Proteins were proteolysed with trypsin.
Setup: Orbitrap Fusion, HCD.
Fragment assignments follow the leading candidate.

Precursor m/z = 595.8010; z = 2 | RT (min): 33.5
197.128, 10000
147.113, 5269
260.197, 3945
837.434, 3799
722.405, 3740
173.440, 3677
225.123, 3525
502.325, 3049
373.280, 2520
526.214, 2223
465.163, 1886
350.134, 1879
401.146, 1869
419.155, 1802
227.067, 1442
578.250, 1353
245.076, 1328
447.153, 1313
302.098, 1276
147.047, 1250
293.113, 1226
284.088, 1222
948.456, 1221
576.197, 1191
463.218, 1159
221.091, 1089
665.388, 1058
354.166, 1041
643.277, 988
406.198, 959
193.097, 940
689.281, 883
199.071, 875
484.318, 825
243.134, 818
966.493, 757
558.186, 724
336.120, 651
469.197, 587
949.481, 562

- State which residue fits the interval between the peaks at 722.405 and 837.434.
  The difference is 115.029, which corresponds to aspartate (D), residue mass 115.027.

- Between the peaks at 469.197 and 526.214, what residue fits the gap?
  The two peaks differ by 57.017; this matches glycine (G), residue mass 57.021.

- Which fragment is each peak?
  * 147.113 = y1 +K
* 260.197 = y2 +I
* 373.280 = y3 +L
* 502.325 = y4 +E
* 665.388 = y5 +Y
* 722.405 = y6 +G
* 837.434 = y7 +D
* 225.123 = b2 +(pyro)-QL
* 354.166 = b3 +E
* 469.197 = b4 +D
* 526.214 = b5 +G
* 689.281 = b6 +Y
* 484.318 = y4-H2O
* 948.456 = y8-H2O
* 197.128 = a2
* 193.097 = internal-GY-CO
* 221.091 = internal-GY
* 227.067 = internal-ED-H2O
* 243.134 = internal-LE
* 245.076 = internal-ED
* 284.088 = internal-EDG-H2O
* 293.113 = internal-YE
* 302.098 = internal-EDG
* 336.120 = internal-DGY
* 350.134 = internal-GYE
* 406.198 = internal-YEL
* 463.218 = internal-GYEL
* 465.163 = internal-EDGY

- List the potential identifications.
  (pyro)-QLEDGYELIK, probability 99%